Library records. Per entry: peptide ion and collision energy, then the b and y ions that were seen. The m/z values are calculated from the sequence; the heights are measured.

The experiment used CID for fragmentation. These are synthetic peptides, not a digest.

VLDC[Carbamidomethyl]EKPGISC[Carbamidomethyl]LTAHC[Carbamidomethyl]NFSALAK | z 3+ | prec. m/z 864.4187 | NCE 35
(245.1552, 0.1) [y5++] (328.1867, 1.7) [b3] (331.2340, 1.9) [y3] (373.1811, 0.2) [b6++] (375.7109, 0.1) [y7++]
(402.2711, 1.2) [y4] (450.2182, 0.1) [b8++] (455.7262, 0.4) [y8++] (488.2173, 1.7) [b4] (489.3031, 2.6) [y5]
(506.7602, 0.3) [b9++] (524.2557, 9.9) [y9++] (559.7742, 2.5) [y10++] (610.2980, 3.8) [y11++] (617.2599, 9.4) [b5]
(630.2916, 1.3) [b11++] (636.3715, 2.3) [y6] (666.8401, 2.0) [y12++] (686.8336, 1.4) [b12++] (737.3574, 1.6) [b13++]
(745.3549, 7.1) [b6] (746.8554, 3.2) [y13++] (750.4145, 7.0) [y7] (772.8760, 2.0) [b14++] (790.3714, 9.6) [y14++]
(841.4055, 10.4) [b15++] (842.4077, 4.5) [b7] (846.9135, 3.5) [y15++] (875.4242, 3.8) [y16++] (899.4291, 0.9) [b8]
(910.4451, 17.3) [y8] (921.4208, 3.8) [b16++] (923.9506, 100.0) [y17++] (978.4423, 5.3) [b17++] (987.9980, 11.7) [y18++]
(1012.5132, 4.7) [b9] (1047.5040, 20.9) [y9] (1052.5193, 8.1) [y19++] (1095.4924, 3.2) [b19++] (1099.5452, 1.6) [b10]
(1118.5411, 10.7) [y10] (1131.0110, 21.9) [b20++] (1132.5347, 8.6) [y20++] (1190.0481, 24.9) [y21++] (1219.5889, 7.0) [y11]
(1259.5759, 1.5) [b11] (1332.6729, 1.9) [y12] (1372.6599, 2.0) [b12] (1473.7076, 1.2) [b13] (1492.7035, 0.4) [y13]
(1544.7448, 3.4) [b14] (1579.7356, 0.8) [y14] (1681.8036, 0.3) [b15] (1749.8411, 0.1) [y16] (1841.8342, 0.1) [b16]
(1846.8938, 0.9) [y17]

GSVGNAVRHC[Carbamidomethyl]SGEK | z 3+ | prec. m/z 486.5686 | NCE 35
(145.0608, 0.9) [b2] (147.1128, 1.2) [y1] (167.0921, 0.3) [y3++] (244.1292, 2.1) [b3] (276.1554, 0.5) [y2]
(290.6234, 0.4) [y5++] (301.1506, 1.6) [b4] (333.1768, 0.8) [y3] (359.1529, 1.8) [y6++] (371.2037, 1.5) [b8++]
(415.1936, 1.3) [b5] (420.2089, 3.6) [y4] (437.2034, 6.9) [y7++] (486.7376, 0.2) [y8++] (519.7485, 2.4) [b10++]
(522.2562, 7.8) [y9++] (563.2645, 1.6) [b11++] (579.2776, 11.9) [y10++] (580.2396, 5.6) [y5] (585.2991, 2.7) [b7]
(591.7753, 1.5) [b12++] (607.7884, 100.0) [y11++] (656.2966, 25.4) [b13++] (657.3226, 48.4) [y12++] (700.8386, 0.7) [y13++]
(717.2985, 1.9) [y6] (741.4002, 0.9) [b8] (873.3995, 0.1) [y7] (878.4591, 0.2) [b9] (972.4680, 0.1) [y8]
(1043.5051, 0.1) [y9] (1182.5432, 0.1) [b12]

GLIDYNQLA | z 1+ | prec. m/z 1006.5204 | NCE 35
(331.1976, 0.6) [y3] (399.2238, 1.2) [b4] (445.2405, 3.8) [y4] (562.2871, 5.1) [b5] (608.3038, 3.2) [y5]
(676.3301, 9.3) [b6] (723.3308, 6.2) [y6] (804.3887, 46.1) [b7] (836.4149, 6.6) [y7] (917.4727, 100.0) [b8]
(949.4989, 0.3) [y8]

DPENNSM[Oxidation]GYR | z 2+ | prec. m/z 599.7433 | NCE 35
(175.1190, 6.7) [y1] (213.0870, 11.9) [b2] (315.1392, 0.5) [y5++] (338.1823, 11.2) [y2] (342.1296, 33.3) [b3]
(372.1607, 1.7) [y6++] (395.2037, 53.2) [y3] (429.1822, 1.4) [y7++] (456.1725, 23.5) [b4] (493.7035, 16.6) [y8++]
(542.2299, 84.9) [y9++] (542.2391, 84.9) [y4] (570.2155, 26.9) [b5] (629.2712, 58.5) [y5] (657.2474, 8.8) [b6]
(743.3141, 59.7) [y6] (804.2828, 8.9) [b7] (857.3571, 100.0) [y7] (861.3043, 3.4) [b8] (986.3996, 26.6) [y8]
(1024.3677, 15.3) [b9] (1083.4524, 0.1) [y9]

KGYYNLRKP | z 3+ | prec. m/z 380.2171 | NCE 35
(116.0706, 3.7) [y1] (175.0972, 0.1) [b3++] (186.1237, 0.1) [b2] (200.6370, 0.3) [y3++] (244.1656, 0.9) [y2]
(257.1790, 1.3) [y4++] (314.2005, 1.1) [y5++] (349.1870, 1.8) [b3] (370.1923, 0.5) [b6++] (395.7321, 3.2) [y6++]
(400.2667, 3.9) [y3] (448.2429, 2.4) [b7++] (477.2638, 5.0) [y7++] (505.7745, 100.0) [y8++] (513.3508, 8.1) [y4]
(626.2933, 0.4) [b5] (627.3937, 1.6) [y5] (739.3774, 0.1) [b6] (790.4570, 0.8) [y6] (895.4785, 2.8) [b7]

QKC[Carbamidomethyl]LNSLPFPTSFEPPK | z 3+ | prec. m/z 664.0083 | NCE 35
(244.1656, 3.4) [y2] (257.1608, 0.2) [b2] (309.1683, 0.2) [y5++] (341.2183, 11.3) [y3] (366.1789, 3.1) [b6++]
(403.2082, 2.8) [y7++] (417.1915, 1.0) [b3] (422.7209, 25.0) [b7++] (451.7346, 36.6) [y8++] (470.2609, 5.5) [y4]
(471.2473, 4.9) [b8++] (525.2687, 8.4) [y9++] (530.2755, 2.8) [b4] (544.7815, 21.5) [b9++] (573.7951, 100.0) [y10++]
(593.3079, 6.8) [b10++] (617.3293, 16.1) [y5] (630.3372, 8.0) [y11++] (643.8317, 7.4) [b11++] (644.3185, 9.3) [b5]
(673.8531, 1.9) [y12++] (687.3477, 3.0) [b12++] (704.3614, 5.2) [y6] (730.8746, 14.2) [y13++] (731.3505, 14.2) [b6]
(787.4167, 4.8) [y14++] (805.4091, 6.5) [y7] (825.4033, 21.6) [b14++] (844.4346, 56.2) [b7] (867.4320, 5.7) [y15++]
(902.4618, 45.5) [y8] (922.4560, 29.8) [b16++] (931.4795, 7.5) [y16++] (1049.5303, 7.8) [y9] (1088.5558, 8.8) [b9]
(1146.5830, 80.3) [y10] (1286.6561, 0.3) [b11]

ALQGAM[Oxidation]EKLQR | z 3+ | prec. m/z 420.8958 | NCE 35
(152.0924, 0.1) [y2++] (175.1190, 0.6) [y1] (185.1284, 21.3) [b2] (208.6344, 0.1) [y3++] (272.6819, 0.3) [y4++]
(303.1775, 0.4) [y2] (313.1870, 9.3) [b3] (337.2032, 0.5) [y5++] (370.2085, 0.8) [b4] (410.7209, 0.9) [y6++]
(416.2616, 0.3) [y3] (441.2456, 0.3) [b5] (446.2395, 4.0) [y7++] (474.7502, 99.7) [y8++] (479.7549, 0.3) [b9++]
(538.7795, 100.0) [y9++] (543.7842, 0.6) [b10++] (544.3566, 0.6) [y4] (588.2810, 0.2) [b6] (595.3215, 1.5) [y10++]
(673.3992, 0.1) [y5] (717.3236, 0.1) [b7] (820.4346, 0.1) [y6] (845.4186, 0.1) [b8] (891.4717, 0.1) [y7]
(958.5026, 0.1) [b9]

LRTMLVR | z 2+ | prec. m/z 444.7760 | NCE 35
(175.1190, 68.3) [y1] (270.1924, 19.6) [b2] (274.1874, 9.2) [y2] (308.1860, 3.5) [b5++] (310.1834, 2.0) [y5++]
(357.7202, 0.8) [b6++] (371.2401, 6.6) [b3] (387.2714, 18.8) [y3] (388.2340, 22.6) [y6++] (502.2806, 8.0) [b4]
(518.3119, 17.7) [y4] (615.3647, 48.4) [b5] (619.3596, 97.9) [y5] (714.4331, 100.0) [b6] (775.4607, 26.8) [y6]

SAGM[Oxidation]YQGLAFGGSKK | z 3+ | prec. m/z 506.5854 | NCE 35
(147.1128, 0.2) [y1] (159.0764, 3.1) [b2] (210.1343, 0.1) [y4++] (216.0979, 0.9) [b3] (238.6450, 0.1) [y5++]
(275.2078, 1.4) [y2] (312.1792, 0.9) [y6++] (347.6978, 0.5) [y7++] (362.2398, 0.2) [y3] (363.1333, 0.9) [b4]
(404.2398, 0.2) [y8++] (419.2613, 0.7) [y4] (432.7505, 2.5) [y9++] (476.2827, 2.5) [y5] (496.7798, 1.1) [y10++]
(526.1966, 0.3) [b5] (578.3115, 9.7) [y11++] (623.3511, 2.7) [y6] (651.8292, 5.8) [y12++] (654.2552, 0.6) [b6]
(680.3399, 100.0) [y13++] (686.3217, 0.3) [b14++] (694.3882, 2.1) [y7] (711.2767, 1.1) [b7] (715.8585, 3.6) [y14++]
(807.4723, 0.2) [y8] (824.3607, 0.5) [b8] (864.4938, 0.4) [y9] (895.3978, 0.4) [b9] (992.5524, 0.1) [y10]
(1042.4662, 0.1) [b10] (1156.5092, 0.1) [b12] (1243.5413, 0.1) [b13]

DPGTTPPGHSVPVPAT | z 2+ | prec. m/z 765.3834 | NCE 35
(270.1085, 12.3) [b3] (288.1554, 41.7) [y3] (371.1561, 6.2) [b4] (387.2238, 0.8) [y4] (404.2216, 0.4) [y8++]
(430.6985, 0.1) [b9++] (472.2038, 18.9) [b5] (474.2145, 0.3) [b10++] (481.2587, 0.2) [y10++] (484.2766, 25.3) [y5]
(523.7487, 1.0) [b11++] (529.7851, 0.8) [y11++] (569.2566, 0.9) [b6] (572.2751, 1.4) [b12++] (580.3090, 1.2) [y12++]
(583.3450, 1.4) [y6] (621.8093, 8.5) [b13++] (630.8328, 0.8) [y13++] (659.3435, 1.1) [y14++] (666.3093, 2.0) [b7]
(670.3357, 4.7) [b14++] (670.3770, 4.7) [y7] (705.8542, 32.8) [b15++] (707.8699, 6.7) [y15++] (723.3308, 0.9) [b8]
(807.4359, 0.7) [y8] (860.3897, 1.9) [b9] (864.4574, 0.7) [y9] (947.4218, 1.9) [b10] (961.5101, 3.0) [y10]
(1046.4901, 58.3) [b11] (1058.5629, 68.0) [y11] (1143.5430, 1.4) [b12] (1159.6106, 18.4) [y12] (1242.6113, 100.0) [b13]
(1260.6583, 0.7) [y13] (1317.6797, 0.6) [y14] (1339.6641, 0.1) [b14]

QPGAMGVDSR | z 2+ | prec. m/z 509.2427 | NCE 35
(175.1190, 4.6) [y1] (226.1186, 0.7) [b2] (262.1510, 25.4) [y2] (267.1375, 0.2) [y5++] (283.1401, 0.1) [b3]
(332.6578, 1.1) [y6++] (354.1772, 1.1) [b4] (368.1763, 1.0) [y7++] (377.1779, 33.1) [y3] (396.6871, 7.3) [y8++]
(476.2463, 10.2) [y4] (485.2177, 2.6) [b5] (533.2678, 100.0) [y5] (542.2391, 0.3) [b6] (641.3076, 0.5) [b7]
(664.3083, 31.9) [y6] (735.3454, 0.8) [y7] (756.3345, 9.7) [b8] (792.3669, 3.1) [y8] (843.3665, 5.1) [b9]
(889.4196, 0.4) [y9]

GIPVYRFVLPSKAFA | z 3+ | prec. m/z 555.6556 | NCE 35
(171.1128, 4.4) [b2] (218.6314, 0.3) [y4++] (237.1234, 0.4) [y2] (262.1474, 0.3) [y5++] (268.1656, 1.5) [b3]
(308.1605, 0.5) [y3] (310.6738, 21.9) [y6++] (367.2158, 10.0) [y7++] (367.2340, 10.0) [b4] (417.2371, 3.7) [b7++]
(436.2554, 0.8) [y4] (466.7713, 28.7) [b8++] (490.2842, 4.5) [y9++] (523.2875, 62.0) [y5] (523.3133, 62.0) [b9++]
(530.2973, 8.0) [b5] (568.3348, 1.4) [y10++] (615.3557, 1.9) [b11++] (620.3402, 50.2) [y6] (649.8664, 6.9) [y11++]
(679.4032, 1.4) [b12++] (686.3984, 3.4) [b6] (699.4006, 7.5) [y12++] (714.9218, 3.9) [b13++] (733.4243, 18.6) [y7]
(747.9270, 100.0) [y13++] (788.4559, 12.1) [b14++] (804.4691, 0.2) [y14++] (832.4927, 1.2) [y8] (833.4669, 1.5) [b7]
(932.5353, 7.1) [b8] (979.5612, 1.2) [y9] (1045.6193, 5.2) [b9]

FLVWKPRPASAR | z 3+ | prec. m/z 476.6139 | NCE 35
(167.0977, 0.1) [y3++] (175.1190, 1.0) [y1] (246.1561, 0.1) [y2] (251.1426, 0.5) [y5++] (261.1598, 13.3) [b2]
(329.1932, 0.2) [y6++] (360.2282, 2.9) [b3] (377.7196, 14.6) [y7++] (386.2312, 0.1) [b6++] (404.2252, 0.1) [y4]
(441.7670, 13.1) [y8++] (464.2818, 1.6) [b7++] (501.2780, 2.3) [y5] (534.8067, 61.7) [y9++] (546.3075, 1.6) [b4]
(548.3267, 0.1) [b9++] (584.3409, 100.0) [y10++] (627.3613, 0.5) [b11++] (640.8829, 7.0) [y11++] (657.3791, 0.2) [y6]
(674.4025, 0.3) [b5] (754.4318, 0.1) [y7] (771.4552, 0.1) [b6] (882.5268, 0.1) [y8] (927.5563, 0.1) [b7]

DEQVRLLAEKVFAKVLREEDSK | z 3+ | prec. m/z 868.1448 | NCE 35
(245.0768, 0.1) [b2] (304.1321, 0.1) [y5++] (349.1718, 1.8) [y3] (371.1981, 0.2) [b6++] (373.1354, 0.9) [b3]
(382.1827, 0.2) [y6++] (438.7247, 0.1) [y7++] (463.2587, 0.1) [b8++] (472.2038, 0.5) [b4] (478.2144, 1.2) [y4]
(488.2589, 0.1) [y8++] (527.7800, 0.7) [b9++] (552.3064, 0.9) [y9++] (587.8250, 1.3) [y10++] (607.2570, 2.2) [y5]
(628.3049, 2.9) [b5] (641.3617, 8.6) [b11++] (661.3591, 3.7) [y11++] (714.8959, 2.3) [b12++] (741.3890, 2.4) [b6]
(750.4145, 1.7) [b13++] (763.3581, 4.7) [y6] (814.4620, 10.1) [b14++] (839.4622, 1.9) [y14++] (854.4730, 11.6) [b7]
(874.9807, 0.7) [y15++] (876.4421, 5.2) [y7] (920.5382, 5.5) [b16++] (925.5101, 6.6) [b8] (931.5227, 1.4) [y16++]
(975.5106, 12.7) [y8] (988.0648, 1.1) [y17++] (998.5887, 6.9) [b17++] (1054.5527, 16.9) [b9] (1063.1100, 4.7) [b18++]
(1066.1154, 0.8) [y18++] (1103.6055, 8.9) [y9] (1115.6495, 0.9) [y19++] (1127.6313, 22.4) [b19++] (1174.6426, 5.8) [y10]
(1179.6788, 1.3) [y20++] (1182.6477, 6.1) [b10] (1185.1448, 100.0) [b20++] (1228.6608, 4.9) [b21++] (1281.7162, 3.1) [b11]
(1321.7111, 7.4) [y11] (1420.7794, 1.4) [y12] (1428.7845, 0.9) [b12] (1499.8217, 0.6) [b13] (1548.8744, 0.1) [y13]
(1627.9166, 0.1) [b14] (1726.9850, 0.1) [b15] (1748.9541, 0.1) [y15] (1840.0691, 0.1) [b16] (1862.0382, 0.1) [y16]